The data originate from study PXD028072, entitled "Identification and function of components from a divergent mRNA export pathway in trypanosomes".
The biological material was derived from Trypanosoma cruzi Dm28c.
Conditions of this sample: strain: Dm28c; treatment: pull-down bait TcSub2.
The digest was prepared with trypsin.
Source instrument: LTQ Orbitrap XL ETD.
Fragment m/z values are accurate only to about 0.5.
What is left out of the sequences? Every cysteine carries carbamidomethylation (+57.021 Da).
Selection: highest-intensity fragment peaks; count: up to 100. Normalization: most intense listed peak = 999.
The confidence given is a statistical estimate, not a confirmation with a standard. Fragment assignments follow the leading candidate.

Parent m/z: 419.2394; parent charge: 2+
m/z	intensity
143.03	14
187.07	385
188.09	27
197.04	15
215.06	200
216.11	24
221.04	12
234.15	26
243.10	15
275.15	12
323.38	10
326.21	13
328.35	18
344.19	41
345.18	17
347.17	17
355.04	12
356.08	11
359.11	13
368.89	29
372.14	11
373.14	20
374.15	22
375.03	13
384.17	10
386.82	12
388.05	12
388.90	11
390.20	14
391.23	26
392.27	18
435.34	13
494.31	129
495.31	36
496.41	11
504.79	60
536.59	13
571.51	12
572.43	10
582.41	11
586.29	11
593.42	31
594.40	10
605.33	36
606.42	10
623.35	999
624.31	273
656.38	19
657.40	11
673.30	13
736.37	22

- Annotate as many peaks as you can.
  {"y2 +SK": 234.15, "y4 +FI": 494.31, "y5 +E": 623.35, "y6 +L": 736.37, "y6^2": 368.89, "b2 +TL": 215.06, "b3 +E": 344.19, "y5-H2O": 605.33, "a2": 187.07, "y4+i": 495.31, "y5-H2O+i": 606.42, "y5+i": 624.31}

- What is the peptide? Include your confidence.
  TLEFISK
Confidence: confident, 99%
Could also be: none found

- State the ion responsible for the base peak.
  The ion at m/z 623.35 is y5, corresponding to the last 5 residues (EFISK), charge 1+.

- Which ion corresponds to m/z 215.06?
  m/z 215.06: b2, the first 2 residues (TL), charge 1+.

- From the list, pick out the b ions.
  b2 and b3.